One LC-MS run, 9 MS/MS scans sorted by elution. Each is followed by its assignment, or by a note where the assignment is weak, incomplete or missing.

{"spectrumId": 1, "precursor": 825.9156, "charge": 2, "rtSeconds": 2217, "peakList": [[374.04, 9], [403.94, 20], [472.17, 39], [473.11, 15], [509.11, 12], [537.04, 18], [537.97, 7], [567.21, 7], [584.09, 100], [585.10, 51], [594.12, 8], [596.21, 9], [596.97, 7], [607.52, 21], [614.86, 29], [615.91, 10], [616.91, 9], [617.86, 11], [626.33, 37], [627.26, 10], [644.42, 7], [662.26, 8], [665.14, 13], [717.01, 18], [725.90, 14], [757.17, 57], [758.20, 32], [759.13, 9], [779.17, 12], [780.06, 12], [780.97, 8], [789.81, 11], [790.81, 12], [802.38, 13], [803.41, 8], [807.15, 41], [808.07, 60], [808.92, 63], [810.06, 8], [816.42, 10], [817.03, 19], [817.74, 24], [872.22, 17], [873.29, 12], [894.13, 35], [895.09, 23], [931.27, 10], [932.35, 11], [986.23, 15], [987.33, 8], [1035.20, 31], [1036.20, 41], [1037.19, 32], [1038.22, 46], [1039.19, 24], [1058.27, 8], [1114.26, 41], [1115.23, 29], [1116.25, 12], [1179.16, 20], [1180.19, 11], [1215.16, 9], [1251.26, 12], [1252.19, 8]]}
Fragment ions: 472.17 -> y4, 757.17 -> y7 +GLD, 872.22 -> y8 +N[+0.9840], 986.23 -> y9 +N, 1114.26 -> y11 +GA, 1251.26 -> y12 +H, 626.33 -> y12++, 725.90 -> y14++ +QA, 537.04 -> b5, 594.12 -> b6 +G, 665.14 -> b7 +A, 779.17 -> b8 +N, 894.13 -> b9 +N[+0.9840], 1179.16 -> b12 +GLD, 509.11 -> a5, 473.11 -> y4 13C, 537.97 -> b5 13C, 758.20 -> y7 13C, 873.29 -> y8 13C, 895.09 -> b9 13C, 987.33 -> y9 13C, 1115.23 -> y11 13C, 1180.19 -> b12 13C, 1252.19 -> y12 13C
ID: AEQAHGANN[+0.9840]GLDIALR
Conf.: fairly confident, 95%
Monoisotopic mass: 1649.8121 Da; Intensity explained: 37%; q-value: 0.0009

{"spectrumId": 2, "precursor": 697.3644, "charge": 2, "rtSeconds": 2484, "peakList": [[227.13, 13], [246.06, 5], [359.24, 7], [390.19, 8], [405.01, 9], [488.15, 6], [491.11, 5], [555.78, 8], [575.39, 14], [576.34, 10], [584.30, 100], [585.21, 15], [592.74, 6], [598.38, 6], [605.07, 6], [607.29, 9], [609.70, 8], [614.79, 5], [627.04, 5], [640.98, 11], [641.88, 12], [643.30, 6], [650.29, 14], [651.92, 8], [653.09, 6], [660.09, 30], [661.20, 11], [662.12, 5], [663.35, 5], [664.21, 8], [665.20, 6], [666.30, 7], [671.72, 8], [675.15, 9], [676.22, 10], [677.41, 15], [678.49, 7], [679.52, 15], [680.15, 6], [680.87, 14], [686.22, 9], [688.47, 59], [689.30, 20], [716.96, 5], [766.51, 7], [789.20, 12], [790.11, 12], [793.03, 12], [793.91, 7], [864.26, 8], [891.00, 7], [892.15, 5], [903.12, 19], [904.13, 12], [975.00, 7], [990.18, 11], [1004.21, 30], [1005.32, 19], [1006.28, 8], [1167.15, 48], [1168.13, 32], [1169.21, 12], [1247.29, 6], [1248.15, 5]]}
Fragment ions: 246.06 -> y2 +VK, 359.24 -> y3 +I, 488.15 -> y4 +E, 660.09 -> y6 +N[+0.9840]G, 789.20 -> y7 +E, 903.12 -> y8 +N, 1004.21 -> y9 +T, 1167.15 -> y10 +Y, 584.30 -> y10++, 640.98 -> y11++ +I, 227.13 -> b2 +LI, 390.19 -> b3 +Y, 491.11 -> b4 +T, 605.07 -> b5 +N, 1247.29 -> b11, 688.47 -> parent-H2O++, 661.20 -> y6 13C, 904.13 -> y8 13C, 1005.32 -> y9 13C, 1168.13 -> y10 13C, 1248.15 -> b11 13C
ID: LIYTNEN[+0.9840]GEIVK
Conf.: fairly confident, 95%
Monoisotopic mass: 1392.7137 Da; Intensity explained: 53%; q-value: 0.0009

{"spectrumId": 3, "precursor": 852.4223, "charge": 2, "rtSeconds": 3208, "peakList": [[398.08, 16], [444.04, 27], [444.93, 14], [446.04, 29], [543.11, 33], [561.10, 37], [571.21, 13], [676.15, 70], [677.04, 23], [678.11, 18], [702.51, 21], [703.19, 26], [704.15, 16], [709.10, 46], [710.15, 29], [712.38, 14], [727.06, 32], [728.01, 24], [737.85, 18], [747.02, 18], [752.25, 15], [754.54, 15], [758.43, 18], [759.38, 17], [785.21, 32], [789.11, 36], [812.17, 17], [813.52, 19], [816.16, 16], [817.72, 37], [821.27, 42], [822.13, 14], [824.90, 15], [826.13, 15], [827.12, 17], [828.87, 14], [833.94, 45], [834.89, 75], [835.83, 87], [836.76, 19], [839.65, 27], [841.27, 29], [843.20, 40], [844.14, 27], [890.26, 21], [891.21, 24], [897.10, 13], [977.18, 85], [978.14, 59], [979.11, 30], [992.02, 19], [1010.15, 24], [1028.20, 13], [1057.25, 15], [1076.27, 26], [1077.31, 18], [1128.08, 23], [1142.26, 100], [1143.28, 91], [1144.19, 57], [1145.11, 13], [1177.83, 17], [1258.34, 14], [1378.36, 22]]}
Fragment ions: 446.04 -> y4, 561.10 -> y5 +D, 676.15 -> y6 +N[+0.9840], 789.11 -> y7 +L, 890.26 -> y8 +T, 977.18 -> y9 +S, 1076.27 -> y10 +V, 398.08 -> b3 +YYA, 727.06 -> b6 +ETV, 1028.20 -> b9 +STL, 1258.34 -> b11 +N[+0.9840]D, 543.11 -> y5-H2O, 709.10 -> b6-H2O, 897.10 -> b8-H2O, 843.20 -> parent-H2O++, 677.04 -> y6 13C, 978.14 -> y9 13C, 1077.31 -> y10 13C
ID: YYAETVSTLN[+0.9840]DVLSK
Conf.: confident, 98%
Monoisotopic mass: 1702.8301 Da; Intensity explained: 32%; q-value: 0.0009

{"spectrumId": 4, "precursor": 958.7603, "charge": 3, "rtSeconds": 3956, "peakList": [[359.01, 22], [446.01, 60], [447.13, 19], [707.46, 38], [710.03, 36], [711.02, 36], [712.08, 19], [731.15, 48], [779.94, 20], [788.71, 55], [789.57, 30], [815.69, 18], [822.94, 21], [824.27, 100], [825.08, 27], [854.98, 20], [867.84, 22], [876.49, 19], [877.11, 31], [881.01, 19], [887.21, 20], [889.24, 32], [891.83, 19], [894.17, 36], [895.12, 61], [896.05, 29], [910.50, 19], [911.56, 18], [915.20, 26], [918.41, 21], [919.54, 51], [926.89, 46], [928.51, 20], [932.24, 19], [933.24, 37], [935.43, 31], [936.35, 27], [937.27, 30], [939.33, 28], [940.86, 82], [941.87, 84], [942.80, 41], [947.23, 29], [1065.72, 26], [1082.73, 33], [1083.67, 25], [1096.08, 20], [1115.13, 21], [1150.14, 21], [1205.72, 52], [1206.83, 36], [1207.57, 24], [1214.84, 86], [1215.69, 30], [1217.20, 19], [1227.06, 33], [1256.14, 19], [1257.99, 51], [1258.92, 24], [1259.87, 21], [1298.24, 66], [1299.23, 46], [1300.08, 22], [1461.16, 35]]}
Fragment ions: 359.01 -> y3 +PDK, 446.01 -> y4 +S, 710.03 -> y6 +TY, 822.94 -> y7 +L, 1298.24 -> y11, 1461.16 -> y12 +Y, 731.15 -> y12++, 824.27 -> y13++ +W, 1150.14 -> y19++, 1207.57 -> y20++ +D, 1256.14 -> y21++ +P, 915.20 -> b8, 1227.06 -> b11 +AQI, 707.46 -> b12++ +W, 788.71 -> b13++ +Y, 1082.73 -> b18++, 1214.84 -> b20++ +TY, 1096.08 -> y9 or b10-H2O, 447.13 -> y4 13C, 1299.23 -> y11 13C
ID: DSC[+57.0215]PDKPDAQIWYN[+0.9840]SC[+57.0215]LLTYSPDK
Conf.: leaning, 65%
Could also be: DSC[+57.0215]PDKPDAQIWYNSC[+57.0215]LLTYSPDK selected as M+1 (doubtful, 20%)

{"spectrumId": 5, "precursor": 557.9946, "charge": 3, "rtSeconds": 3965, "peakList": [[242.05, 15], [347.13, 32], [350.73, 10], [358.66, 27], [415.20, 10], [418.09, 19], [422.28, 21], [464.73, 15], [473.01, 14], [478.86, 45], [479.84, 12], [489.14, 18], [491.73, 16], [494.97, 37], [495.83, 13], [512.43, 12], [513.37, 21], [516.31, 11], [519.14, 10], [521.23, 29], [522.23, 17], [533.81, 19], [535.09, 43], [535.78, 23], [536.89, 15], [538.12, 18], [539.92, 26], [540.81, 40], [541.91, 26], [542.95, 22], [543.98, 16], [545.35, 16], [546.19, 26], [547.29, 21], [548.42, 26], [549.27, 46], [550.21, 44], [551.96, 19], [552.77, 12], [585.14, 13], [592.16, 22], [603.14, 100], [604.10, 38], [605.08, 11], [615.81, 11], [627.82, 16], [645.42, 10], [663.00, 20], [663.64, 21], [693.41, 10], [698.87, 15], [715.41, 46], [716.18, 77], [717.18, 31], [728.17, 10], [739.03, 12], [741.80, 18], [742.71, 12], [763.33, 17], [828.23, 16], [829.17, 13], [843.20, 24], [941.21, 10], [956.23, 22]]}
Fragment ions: 347.13 -> y3 +TVK, 418.09 -> y4 +A, 489.14 -> y5 +A, 603.14 -> y6 +N, 716.18 -> y7 +I, 358.66 -> y7++, 415.20 -> y8++ +I, 715.41 -> y13++, 242.05 -> b2 +LK, 728.17 -> b6, 843.20 -> b7 +D, 422.28 -> b7++, 956.23 -> b8 +I, 478.86 -> b8++, 535.09 -> b9++ +I, 592.16 -> b10++ +N, 627.82 -> b11++ +A, 763.33 -> b14++ +ATV, 585.14 -> y6-H2O, 551.96 -> parent-H2O+++, 604.10 -> y6 13C, 717.18 -> y7 13C
ID: LKPEFIDIINAATVK
Conf.: confident, 99%
Monoisotopic mass: 1670.9607 Da; Intensity explained: 46%; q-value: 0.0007

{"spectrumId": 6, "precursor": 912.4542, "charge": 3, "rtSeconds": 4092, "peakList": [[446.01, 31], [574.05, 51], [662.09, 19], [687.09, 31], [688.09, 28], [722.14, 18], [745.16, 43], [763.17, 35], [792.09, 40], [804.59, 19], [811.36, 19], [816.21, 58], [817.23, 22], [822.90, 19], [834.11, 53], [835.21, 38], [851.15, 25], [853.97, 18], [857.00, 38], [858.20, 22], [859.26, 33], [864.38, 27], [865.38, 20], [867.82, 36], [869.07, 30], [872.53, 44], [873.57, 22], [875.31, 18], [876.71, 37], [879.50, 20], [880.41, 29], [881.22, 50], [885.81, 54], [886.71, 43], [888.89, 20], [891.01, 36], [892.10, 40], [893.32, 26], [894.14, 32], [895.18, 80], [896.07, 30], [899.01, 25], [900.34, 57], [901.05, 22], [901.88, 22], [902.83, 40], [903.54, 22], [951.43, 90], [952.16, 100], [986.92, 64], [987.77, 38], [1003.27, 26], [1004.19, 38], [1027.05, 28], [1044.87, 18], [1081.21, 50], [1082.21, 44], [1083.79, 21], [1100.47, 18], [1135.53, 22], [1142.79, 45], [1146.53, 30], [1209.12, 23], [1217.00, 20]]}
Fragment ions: 446.01 -> y4, 574.05 -> y5 +Q, 687.09 -> y6 +L, 1003.27 -> y9 +TSQ, 902.83 -> y16++, 951.43 -> y17++ +P, 986.92 -> y18++ +A, 1100.47 -> y20++ +LL, 1217.00 -> y22++ +SF, 763.17 -> b8, 834.11 -> b9 +A, 1146.53 -> b12 +PTN, 1081.21 -> b21++
ID: SGTGSFLLAPTNQEDTITSQLQN[+0.9840]GVR
Conf.: leaning, 80%

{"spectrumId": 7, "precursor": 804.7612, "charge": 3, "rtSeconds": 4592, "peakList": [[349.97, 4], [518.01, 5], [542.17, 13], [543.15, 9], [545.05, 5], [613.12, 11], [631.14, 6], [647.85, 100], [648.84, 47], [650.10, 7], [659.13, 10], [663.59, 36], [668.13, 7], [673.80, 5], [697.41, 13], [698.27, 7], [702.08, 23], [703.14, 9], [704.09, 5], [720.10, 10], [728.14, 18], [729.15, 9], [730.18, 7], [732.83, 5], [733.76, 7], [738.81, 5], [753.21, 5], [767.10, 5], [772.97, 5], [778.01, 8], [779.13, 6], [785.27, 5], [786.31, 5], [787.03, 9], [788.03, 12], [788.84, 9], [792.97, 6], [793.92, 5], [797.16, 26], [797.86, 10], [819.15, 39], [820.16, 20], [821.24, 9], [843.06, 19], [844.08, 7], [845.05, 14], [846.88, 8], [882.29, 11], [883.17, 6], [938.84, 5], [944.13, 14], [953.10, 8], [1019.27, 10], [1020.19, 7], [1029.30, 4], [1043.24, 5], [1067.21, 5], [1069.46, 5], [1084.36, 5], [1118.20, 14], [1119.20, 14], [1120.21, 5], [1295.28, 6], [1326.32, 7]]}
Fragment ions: 613.12 -> y6, 728.14 -> y7 +D, 1084.36 -> y10 +DQI, 647.85 -> y12++ +PI, 697.41 -> y13++ +V, 732.83 -> y14++ +A, 797.16 -> y15++ +E, 846.88 -> y16++ +V, 882.29 -> y17++ +A, 938.84 -> y18++ +I, 720.10 -> b7, 819.15 -> b8 +V, 1019.27 -> b10 +EA, 1118.20 -> b11 +V, 843.06 -> b16++, 1069.46 -> b21++, 518.01 -> b5-H2O, 631.14 -> b6-H2O, 702.08 -> b7-H2O, 703.14 -> b7-H2O 13C, 729.15 -> y7 13C, 820.16 -> b8 13C, 1020.19 -> b10 13C
ID: SYADVIAVEAVPIDQIDPAAVQK
Conf.: fairly confident, 90%
Monoisotopic mass: 2411.2584 Da; Intensity explained: 51%; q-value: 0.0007

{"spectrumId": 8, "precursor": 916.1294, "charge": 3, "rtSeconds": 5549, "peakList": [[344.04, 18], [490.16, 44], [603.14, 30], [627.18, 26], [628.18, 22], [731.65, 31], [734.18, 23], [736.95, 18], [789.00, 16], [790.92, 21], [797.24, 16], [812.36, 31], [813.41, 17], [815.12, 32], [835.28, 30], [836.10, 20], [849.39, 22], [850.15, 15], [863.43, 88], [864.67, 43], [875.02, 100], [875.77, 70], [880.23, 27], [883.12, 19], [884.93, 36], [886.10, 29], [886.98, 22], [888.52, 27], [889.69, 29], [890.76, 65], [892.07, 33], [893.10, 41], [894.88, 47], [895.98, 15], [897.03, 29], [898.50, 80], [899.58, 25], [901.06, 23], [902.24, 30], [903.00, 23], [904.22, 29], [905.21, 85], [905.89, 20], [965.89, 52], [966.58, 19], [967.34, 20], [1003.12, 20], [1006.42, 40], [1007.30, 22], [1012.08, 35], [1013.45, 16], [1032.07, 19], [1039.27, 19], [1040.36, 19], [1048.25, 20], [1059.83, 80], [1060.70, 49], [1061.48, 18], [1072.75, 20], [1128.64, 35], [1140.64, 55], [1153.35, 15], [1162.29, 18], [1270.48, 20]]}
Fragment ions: 490.16 -> y4, 603.14 -> y5 +I, 734.18 -> y6 +M, 1048.25 -> y9 +DQA, 965.89 -> y17++, 1059.83 -> y19++ +GM, 627.18 -> b6, 815.12 -> b8 +GM, 849.39 -> b16++, 1006.42 -> b19++ +DQA, 797.24 -> b8-H2O, 1128.64 -> b21++ or b11
ID: ISEALIGMDPTLQSQIDQAMIDLDK selected as M+1
Conf.: leaning, 75%

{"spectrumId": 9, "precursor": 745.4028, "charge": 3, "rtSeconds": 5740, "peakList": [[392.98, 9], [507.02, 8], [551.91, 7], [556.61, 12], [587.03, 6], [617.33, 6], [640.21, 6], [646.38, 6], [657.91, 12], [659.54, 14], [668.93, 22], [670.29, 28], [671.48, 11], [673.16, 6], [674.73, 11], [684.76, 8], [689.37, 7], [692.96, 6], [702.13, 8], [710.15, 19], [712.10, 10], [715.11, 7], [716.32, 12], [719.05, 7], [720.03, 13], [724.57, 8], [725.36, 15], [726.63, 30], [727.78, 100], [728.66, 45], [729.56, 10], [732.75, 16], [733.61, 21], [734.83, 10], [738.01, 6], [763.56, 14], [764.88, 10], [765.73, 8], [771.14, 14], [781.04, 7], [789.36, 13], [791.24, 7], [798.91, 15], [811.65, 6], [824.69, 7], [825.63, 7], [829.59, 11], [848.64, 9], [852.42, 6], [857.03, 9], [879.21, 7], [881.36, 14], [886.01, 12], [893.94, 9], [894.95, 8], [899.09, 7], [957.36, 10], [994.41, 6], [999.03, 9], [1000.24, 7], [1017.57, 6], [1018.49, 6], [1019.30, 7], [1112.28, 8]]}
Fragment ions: 392.98 -> y3 +FAR, 674.73 -> y11++, 716.32 -> b7, 829.59 -> b8 +I, 670.29 -> b13++
ID: APLYGTLIGLLNLENEEFAR selected as M+1
Conf.: tentative, 60%

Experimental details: Untargeted LC-MS runs of samples labelled Opuntia (prickly pear cactus), in two groups coded E and EndoR that were acquired on different occasions. Proteolysis: trypsin. Precursors were fragmented using CID. Fragment tolerance: 0.5 m/z.